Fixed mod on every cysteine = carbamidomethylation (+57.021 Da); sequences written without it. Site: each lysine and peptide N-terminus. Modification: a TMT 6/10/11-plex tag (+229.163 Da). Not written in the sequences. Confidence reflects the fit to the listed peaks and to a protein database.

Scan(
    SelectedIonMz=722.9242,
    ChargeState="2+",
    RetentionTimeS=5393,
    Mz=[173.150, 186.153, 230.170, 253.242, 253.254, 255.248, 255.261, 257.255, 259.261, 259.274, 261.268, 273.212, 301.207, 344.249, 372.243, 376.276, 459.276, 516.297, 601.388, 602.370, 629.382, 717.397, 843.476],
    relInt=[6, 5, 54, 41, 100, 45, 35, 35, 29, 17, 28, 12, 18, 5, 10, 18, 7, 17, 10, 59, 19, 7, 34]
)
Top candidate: AASGLVDPEK - very high, 99%
Modifications: only the fixed ones | Error: -0.0 ppm | Intensity explained: 44% | Measured neutral mass: 1443.834 Da | Order not shown by the fragments: P8-E9
Peak identities:
mz,ion
602.370,y(3)
230.170,intact tag
843.476,b(7)
629.382,b(5)
301.207,b(1)
376.276,y(1)
516.297,b(4)
273.212,a(1)
372.243,b(2)
601.388,a(5)
459.276,b(3)
717.397,y(4)
344.249,a(2)

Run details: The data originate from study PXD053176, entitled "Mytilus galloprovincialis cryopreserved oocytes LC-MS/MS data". The sample originates from Mytilus galloprovincialis. Experimental condition: material: oocytes; multiplexed conditions: seawater control, DMSO 1.5 M, ethylene glycol 1.5 M, each cryoprotectant with flash freezing or monitored slow freezing; fraction: 3. Cleaved with trypsin. The data come from LTQ Orbitrap Elite.